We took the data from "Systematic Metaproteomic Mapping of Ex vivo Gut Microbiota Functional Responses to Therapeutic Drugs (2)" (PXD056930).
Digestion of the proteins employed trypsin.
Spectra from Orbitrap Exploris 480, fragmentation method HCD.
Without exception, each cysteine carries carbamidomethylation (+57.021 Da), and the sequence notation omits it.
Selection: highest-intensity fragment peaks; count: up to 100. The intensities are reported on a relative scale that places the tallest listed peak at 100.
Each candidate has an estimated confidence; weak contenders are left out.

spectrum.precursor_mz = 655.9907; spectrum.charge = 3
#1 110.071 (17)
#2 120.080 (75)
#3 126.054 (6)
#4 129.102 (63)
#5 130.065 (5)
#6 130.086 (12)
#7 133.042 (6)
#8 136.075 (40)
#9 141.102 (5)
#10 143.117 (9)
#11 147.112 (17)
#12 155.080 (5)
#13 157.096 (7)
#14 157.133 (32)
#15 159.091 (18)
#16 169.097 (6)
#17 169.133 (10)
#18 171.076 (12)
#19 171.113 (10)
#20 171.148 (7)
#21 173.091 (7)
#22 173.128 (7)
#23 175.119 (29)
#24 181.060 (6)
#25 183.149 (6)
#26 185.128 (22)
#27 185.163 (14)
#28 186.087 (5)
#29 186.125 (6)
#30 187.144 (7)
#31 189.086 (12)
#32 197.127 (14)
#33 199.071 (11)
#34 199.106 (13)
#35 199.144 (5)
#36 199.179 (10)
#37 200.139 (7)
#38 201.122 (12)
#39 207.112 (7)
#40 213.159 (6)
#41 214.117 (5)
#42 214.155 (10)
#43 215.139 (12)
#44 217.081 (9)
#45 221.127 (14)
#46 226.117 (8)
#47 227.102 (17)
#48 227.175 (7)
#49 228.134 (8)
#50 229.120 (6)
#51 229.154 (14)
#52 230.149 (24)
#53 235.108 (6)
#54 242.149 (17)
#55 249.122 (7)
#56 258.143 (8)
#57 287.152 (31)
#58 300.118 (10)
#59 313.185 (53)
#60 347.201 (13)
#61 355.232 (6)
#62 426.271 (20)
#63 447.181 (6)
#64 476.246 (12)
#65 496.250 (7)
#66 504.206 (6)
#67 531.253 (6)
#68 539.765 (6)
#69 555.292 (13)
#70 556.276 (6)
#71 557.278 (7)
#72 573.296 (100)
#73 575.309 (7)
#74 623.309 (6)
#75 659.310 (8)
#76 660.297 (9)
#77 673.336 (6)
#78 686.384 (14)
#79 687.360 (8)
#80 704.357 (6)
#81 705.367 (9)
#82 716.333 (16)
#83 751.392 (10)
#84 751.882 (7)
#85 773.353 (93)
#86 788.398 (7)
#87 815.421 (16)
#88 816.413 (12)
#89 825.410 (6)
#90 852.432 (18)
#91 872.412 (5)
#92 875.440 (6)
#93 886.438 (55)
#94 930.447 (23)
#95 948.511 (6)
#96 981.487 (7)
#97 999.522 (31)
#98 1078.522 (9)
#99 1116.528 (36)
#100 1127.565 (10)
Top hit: ESTFGVTKWDELPETAR
P(correct): 0.99
Elemental formula: C87H132N22O30
Calculated monoisotopic mass: 1964.9480 Da
Error: +1.2 ppm
Matched intensity: 33%
Backbone bonds with an ion: 11 of 16
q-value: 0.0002
Fragment assignments: 175.12 [y1], 347.20 [y3], 476.25 [y4], 573.30 [y5], 287.15 [y5^2+], 686.38 [y6], 815.42 [y7], 930.45 [y8], 1116.53 [y9], 673.34 [y11^2+], 751.39 [y13^2+], 875.44 [y15^2+], 217.08 [b2], 555.29 [y5-18], 556.28 [y5-17], 816.41 [y14-17^2+], 199.07 [b2-18], 300.12 [b3-18], 447.18 [b4-18], 504.21 [b5-18], 189.09 [a2], 258.14 [int. GVT], 531.25 [int. TKWD], 120.08 [F immonium], 159.09 [W immonium]